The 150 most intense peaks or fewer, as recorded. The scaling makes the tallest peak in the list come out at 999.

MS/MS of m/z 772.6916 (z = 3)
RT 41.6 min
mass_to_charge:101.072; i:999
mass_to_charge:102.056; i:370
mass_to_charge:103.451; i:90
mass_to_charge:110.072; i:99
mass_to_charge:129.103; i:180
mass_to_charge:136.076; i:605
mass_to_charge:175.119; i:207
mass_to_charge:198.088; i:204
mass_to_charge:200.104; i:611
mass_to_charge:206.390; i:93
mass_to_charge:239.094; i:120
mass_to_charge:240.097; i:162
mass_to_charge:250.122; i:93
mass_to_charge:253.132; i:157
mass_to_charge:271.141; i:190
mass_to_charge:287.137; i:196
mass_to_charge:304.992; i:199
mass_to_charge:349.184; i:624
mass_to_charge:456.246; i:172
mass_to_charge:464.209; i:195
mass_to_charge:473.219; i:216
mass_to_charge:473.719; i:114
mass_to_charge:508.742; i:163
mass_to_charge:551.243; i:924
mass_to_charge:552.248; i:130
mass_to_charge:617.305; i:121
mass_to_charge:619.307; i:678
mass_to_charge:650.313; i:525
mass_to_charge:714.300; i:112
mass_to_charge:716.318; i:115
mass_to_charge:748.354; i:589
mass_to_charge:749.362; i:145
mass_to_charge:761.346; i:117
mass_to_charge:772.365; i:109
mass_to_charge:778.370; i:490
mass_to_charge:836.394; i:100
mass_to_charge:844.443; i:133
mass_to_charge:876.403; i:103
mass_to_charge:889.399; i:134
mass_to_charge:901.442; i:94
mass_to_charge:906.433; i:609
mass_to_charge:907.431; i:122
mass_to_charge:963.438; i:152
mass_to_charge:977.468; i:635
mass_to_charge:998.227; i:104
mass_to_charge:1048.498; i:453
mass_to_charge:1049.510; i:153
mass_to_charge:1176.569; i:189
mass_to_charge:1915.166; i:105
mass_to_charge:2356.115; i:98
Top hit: (ac)-M(ox)LSTAYEQSAQAAQQVSDSSR [fairly confident]
Modified residues: acetylation on the N-terminus and oxidation on M1
Matched intensity: 64%
Bond coverage: 10 of 20
Organism: Homo sapiens
Order not fixed by the main ion series: M1-A10
Explained peaks: 101.07 Q immonium | 102.06 E immonium | 136.08 Y immonium | 175.12 y1 | 200.10 internal AQ | 271.14 internal AQA | 287.14 internal QSA | 349.18 y3 | 464.21 y4 | 551.24 y5 | 552.25 y5 isotope | 650.31 y6 | 761.35 y7-NH3 | 778.37 y7 | 889.40 y8-NH3 | 906.43 y8 | 907.43 y8 isotope | 977.47 y9 | 1048.50 y10 | 1049.51 y10 isotope | 1176.57 y11

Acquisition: Organism(s): Homo sapiens. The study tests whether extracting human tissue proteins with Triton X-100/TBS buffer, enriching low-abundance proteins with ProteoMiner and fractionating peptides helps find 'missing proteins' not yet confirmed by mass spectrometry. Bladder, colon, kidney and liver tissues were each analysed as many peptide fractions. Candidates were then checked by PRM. Recorded for this sample: material: colon tissue; method: LC-MS/MS, Q Exactive HF. Digestion was done with trypsin. Fragmentation = HCD.